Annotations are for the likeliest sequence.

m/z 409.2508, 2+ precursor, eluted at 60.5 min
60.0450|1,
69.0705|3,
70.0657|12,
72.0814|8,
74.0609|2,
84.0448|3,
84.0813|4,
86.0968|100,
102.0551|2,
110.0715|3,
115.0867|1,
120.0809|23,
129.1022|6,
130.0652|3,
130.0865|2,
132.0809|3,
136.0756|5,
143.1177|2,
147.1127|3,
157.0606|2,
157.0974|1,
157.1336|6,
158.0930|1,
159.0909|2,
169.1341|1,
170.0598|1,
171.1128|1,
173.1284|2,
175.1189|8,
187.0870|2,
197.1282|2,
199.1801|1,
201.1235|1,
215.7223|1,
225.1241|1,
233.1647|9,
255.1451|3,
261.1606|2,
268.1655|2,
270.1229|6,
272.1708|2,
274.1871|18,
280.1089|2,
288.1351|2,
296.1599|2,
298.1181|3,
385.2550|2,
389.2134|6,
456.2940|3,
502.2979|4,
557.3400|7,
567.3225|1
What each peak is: 86.0968 (Imm-L/I); 120.0809 (Imm-F); 70.0657 (Imm-P); 233.1647 (a2); 175.1189 (y1); 557.3400 (y5); 255.1451 (y2-NH3); 456.2940 (y4); 272.1708 (y2); 261.1606 (b2); 385.2550 (y3); 74.0609 (Imm-T); 158.0930 (y1-NH3)
Assignment: LFTALPR 0.95
Mods: none | Formula: C39H64N10O9 | Precursor mass error: +1.6 ppm | Backbone bonds with an ion: 5 of 6 | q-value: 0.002 | Protein match: SET domain-containing protein (PANT1444_LOCUS20556, A0A7S0I520) | Precursor neutral mass: 816.487 Da

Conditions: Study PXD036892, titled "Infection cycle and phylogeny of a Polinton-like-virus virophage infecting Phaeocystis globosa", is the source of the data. Proteins were subjected to digestion with trypsin. Method used for fragmentation: HCD.